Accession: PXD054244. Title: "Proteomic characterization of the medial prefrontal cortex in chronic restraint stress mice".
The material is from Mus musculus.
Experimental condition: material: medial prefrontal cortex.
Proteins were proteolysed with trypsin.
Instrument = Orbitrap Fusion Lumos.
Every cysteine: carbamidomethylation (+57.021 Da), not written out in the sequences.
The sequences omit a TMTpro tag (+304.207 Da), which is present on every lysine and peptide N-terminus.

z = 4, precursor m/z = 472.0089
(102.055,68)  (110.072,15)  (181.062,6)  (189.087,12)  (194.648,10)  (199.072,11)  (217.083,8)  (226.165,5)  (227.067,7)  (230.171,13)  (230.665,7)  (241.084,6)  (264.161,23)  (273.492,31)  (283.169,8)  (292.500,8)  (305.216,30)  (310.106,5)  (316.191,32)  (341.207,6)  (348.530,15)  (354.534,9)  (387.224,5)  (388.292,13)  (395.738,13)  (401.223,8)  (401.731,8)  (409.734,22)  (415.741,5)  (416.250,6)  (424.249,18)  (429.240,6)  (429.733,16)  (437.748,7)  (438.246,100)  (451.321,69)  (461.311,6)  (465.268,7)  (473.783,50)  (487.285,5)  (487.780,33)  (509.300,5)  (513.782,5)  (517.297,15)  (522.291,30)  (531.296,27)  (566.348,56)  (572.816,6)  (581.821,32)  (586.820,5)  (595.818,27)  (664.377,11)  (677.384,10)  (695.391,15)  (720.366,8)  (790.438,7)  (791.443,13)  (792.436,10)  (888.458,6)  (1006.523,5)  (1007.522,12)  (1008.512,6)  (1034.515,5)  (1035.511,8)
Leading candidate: RYGHGVSEEDK
Chance of being right: 99%
Calculated mass: 1883.9987 Da | Explained intensity: 60% | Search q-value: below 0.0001 | Source protein: Contactin-1 (Cntn1, P12960) | Location: 27-37 | Precursor neutral mass: 1884.006 Da | Residues the ladder does not order: R1-G3
Ion assignments:
(102.055,68)[imm. E]  (110.072,15)[imm. H]  (181.062,6)[?]  (189.087,12)[int SE-CO]  (194.648,10)[?]  (199.072,11)[int SE-H2O]  (217.083,8)[int SE]  (226.165,5)[y1++]  (227.067,7)[?]  (230.171,13)[?]  (230.665,7)[?]  (241.084,6)[?]  (264.161,23)[?]  (273.492,31)[b4+++]  (283.169,8)[?]  (292.500,8)[b5+++]  (305.216,30)[whole tag]  (310.106,5)[?]  (316.191,32)[?]  (341.207,6)[b3++]  (348.530,15)[?]  (354.534,9)[b7+++]  (387.224,5)[?]  (388.292,13)[?]  (395.738,13)[?]  (401.223,8)[b4-NH3++]  (401.731,8)[?]  (409.734,22)[b4++]  (415.741,5)[?]  (416.250,6)[?]  (424.249,18)[?]  (429.240,6)[b5-H2O++]  (429.733,16)[b5-NH3++]  (437.748,7)[?]  (438.246,100)[b5++]  (451.321,69)[y1]  (461.311,6)[?]  (465.268,7)[?]  (473.783,50)[?]  (487.285,5)[?]  (487.780,33)[b6++]  (509.300,5)[?]  (513.782,5)[?]  (517.297,15)[?]  (522.291,30)[b7-H2O++]  (531.296,27)[b7++]  (566.348,56)[y2]  (572.816,6)[?]  (581.821,32)[?]  (586.820,5)[?]  (595.818,27)[b8++]  (664.377,11)[b3-NH3]  (677.384,10)[y3-H2O]  (695.391,15)[y3]  (720.366,8)[?]  (790.438,7)[?]  (791.443,13)[?]  (792.436,10)[?]  (888.458,6)[?]  (1006.523,5)[?]  (1007.522,12)[?]  (1008.512,6)[?]  (1034.515,5)[?]  (1035.511,8)[?]